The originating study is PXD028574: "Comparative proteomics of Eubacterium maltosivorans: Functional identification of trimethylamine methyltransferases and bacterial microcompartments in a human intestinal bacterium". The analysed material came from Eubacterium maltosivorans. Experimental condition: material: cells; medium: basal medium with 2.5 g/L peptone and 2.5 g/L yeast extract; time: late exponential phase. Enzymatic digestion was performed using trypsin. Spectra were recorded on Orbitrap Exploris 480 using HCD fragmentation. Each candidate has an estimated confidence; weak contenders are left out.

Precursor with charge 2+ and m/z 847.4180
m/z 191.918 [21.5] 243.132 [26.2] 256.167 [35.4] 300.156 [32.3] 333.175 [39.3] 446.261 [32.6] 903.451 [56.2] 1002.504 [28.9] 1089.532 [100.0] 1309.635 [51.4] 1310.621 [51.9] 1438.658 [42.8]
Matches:
#1 AALEGYSVDDQVLADK (0.90)
Mods: none | Elemental formula: C73H116N18O28 | Mass error: +0.5 ppm | Matched intensity: 86% | Cleavages seen: 7 of 15
Assignments:
m/z 191.918 [21.5](unknown) 243.132 [26.2](internal-LE) 256.167 [35.4](b3) 300.156 [32.3](internal-LEG) 333.175 [39.3](y3) 446.261 [32.6](y4) 903.451 [56.2](y8) 1002.504 [28.9](y9) 1089.532 [100.0](y10) 1309.635 [51.4](y12) 1310.621 [51.9](unknown) 1438.658 [42.8](y13)